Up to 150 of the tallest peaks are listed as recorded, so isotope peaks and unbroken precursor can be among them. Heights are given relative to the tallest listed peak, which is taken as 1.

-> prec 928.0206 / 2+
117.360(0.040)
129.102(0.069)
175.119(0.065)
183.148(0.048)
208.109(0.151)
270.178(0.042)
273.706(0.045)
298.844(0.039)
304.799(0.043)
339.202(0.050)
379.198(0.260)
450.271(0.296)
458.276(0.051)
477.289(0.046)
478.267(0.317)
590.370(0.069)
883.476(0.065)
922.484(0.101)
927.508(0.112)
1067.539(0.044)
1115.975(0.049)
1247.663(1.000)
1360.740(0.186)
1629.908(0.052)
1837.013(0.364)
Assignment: QPIGVIPIDSIYTPVSR
Confidence: high
Mods: none; Elemental formula: C85H139N21O25; Theoretical neutral mass: 1854.0251 Da; Share of listed intensity explained: 66%; Backbone bonds with an ion: 7 of 16; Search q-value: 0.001; Protein match: DNA-directed RNA polymerase subunit alpha (rpoA, P20429); Residues: 159-175; Order taken from the database: Q1-P2, G4-V5, P7-D9, S10-T13, P14-S16
Assigned peaks: y1 175.12 | b2-H2O 208.11 | internal IGV 270.18 | b3 339.20 | b4-NH3 379.20 | y4 458.28 | b5-H2O 477.29 | b5-NH3 478.27 | b6-H2O 590.37 | y8 922.48 | y11 1247.66 | y12 1360.74 | y15 1629.91

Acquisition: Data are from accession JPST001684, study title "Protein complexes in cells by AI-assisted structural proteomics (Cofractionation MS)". The sample comes from Bacillus subtilis subsp. subtilis str. 168. Sample conditions: strain: 168. The protein sample was treated with trypsin for digestion. What were the spectra measured on? Q Exactive.